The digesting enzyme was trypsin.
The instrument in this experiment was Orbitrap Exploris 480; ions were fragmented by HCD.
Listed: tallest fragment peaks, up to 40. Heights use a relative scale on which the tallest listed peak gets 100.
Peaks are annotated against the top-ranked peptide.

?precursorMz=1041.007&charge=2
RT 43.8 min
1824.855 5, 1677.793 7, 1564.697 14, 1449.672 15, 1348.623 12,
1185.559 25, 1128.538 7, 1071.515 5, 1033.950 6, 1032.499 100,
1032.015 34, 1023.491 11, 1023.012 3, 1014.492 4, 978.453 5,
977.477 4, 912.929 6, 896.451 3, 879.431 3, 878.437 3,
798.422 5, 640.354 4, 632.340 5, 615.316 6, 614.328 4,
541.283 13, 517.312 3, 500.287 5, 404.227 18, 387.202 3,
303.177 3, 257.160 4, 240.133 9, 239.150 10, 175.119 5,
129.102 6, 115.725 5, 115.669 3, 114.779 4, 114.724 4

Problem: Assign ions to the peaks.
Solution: 175.119 (y1 +R); 303.177 (y2 +Q); 541.283 (y4 +HT); 640.354 (y5 +V); 798.422 (y7 +SA); 1014.492 (y9 +SE); 1071.515 (y10 +G); 1128.538 (y11 +G); 1185.559 (y12 +G); 1348.623 (y13 +Y); 1449.672 (y14 +T); 1564.697 (y15 +D); 1824.855 (y17 +FI); 912.929 (y17²⁺); 257.160 (b2 +QK); 404.227 (b3 +F); 517.312 (b4 +I); 632.340 (b5 +D); 896.451 (b7 +TY); 1677.793 (b16); 239.150 (b2-H2O); 240.133 (b2-NH3); 387.202 (b3-NH3); 500.287 (b4-NH3); 614.328 (b5-H2O); 615.316 (b5-NH3); 878.437 (b7-H2O); 879.431 (b7-NH3); 1032.499 (prec-NH3²⁺)

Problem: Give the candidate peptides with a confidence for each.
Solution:
1) QKFIDTYGGGSESAVHTQR (near certain)

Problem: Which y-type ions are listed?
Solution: y1, y2, y4, y5, y7, y9, y10, y11, y12, y13, y14, y15 and y17.